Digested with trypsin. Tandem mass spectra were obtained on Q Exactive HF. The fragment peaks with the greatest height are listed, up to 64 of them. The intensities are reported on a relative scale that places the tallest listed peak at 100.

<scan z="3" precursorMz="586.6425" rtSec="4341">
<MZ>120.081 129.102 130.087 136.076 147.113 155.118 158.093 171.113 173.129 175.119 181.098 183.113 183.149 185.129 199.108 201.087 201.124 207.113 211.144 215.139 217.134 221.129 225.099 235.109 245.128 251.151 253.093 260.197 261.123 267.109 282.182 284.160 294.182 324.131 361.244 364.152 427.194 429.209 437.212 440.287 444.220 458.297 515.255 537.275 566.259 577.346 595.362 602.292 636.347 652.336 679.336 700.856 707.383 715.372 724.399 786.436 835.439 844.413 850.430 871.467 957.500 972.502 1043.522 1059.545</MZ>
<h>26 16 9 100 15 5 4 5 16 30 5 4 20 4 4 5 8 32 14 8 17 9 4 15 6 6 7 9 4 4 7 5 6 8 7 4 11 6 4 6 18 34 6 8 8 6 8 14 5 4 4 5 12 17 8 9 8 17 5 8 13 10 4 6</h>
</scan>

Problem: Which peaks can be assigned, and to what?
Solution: {"y1 +R": 175.119, "y4 +AYQ": 537.275, "y5 +V": 636.347, "y6 +A": 707.383, "y7 +Q": 835.439, "y8 +H": 972.502, "y11 2+ +PYA": 652.336, "y12 2+ +P": 700.856, "b2 +LP": 211.144, "b6": 715.372, "y1-NH3": 158.093, "a2": 183.149, "imm F": 120.081, "imm Y": 136.076}

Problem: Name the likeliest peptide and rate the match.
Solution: LPFPPYAHQAVAYQR, 99%
Apparently also in the isolation window: YAEIADHLELSAPGDR, 3+, precursor 586.29. Ions: b2 235.109, b3 364.152, y4 444.220, y5 515.255, y6 602.292, y8 844.413, y9 957.500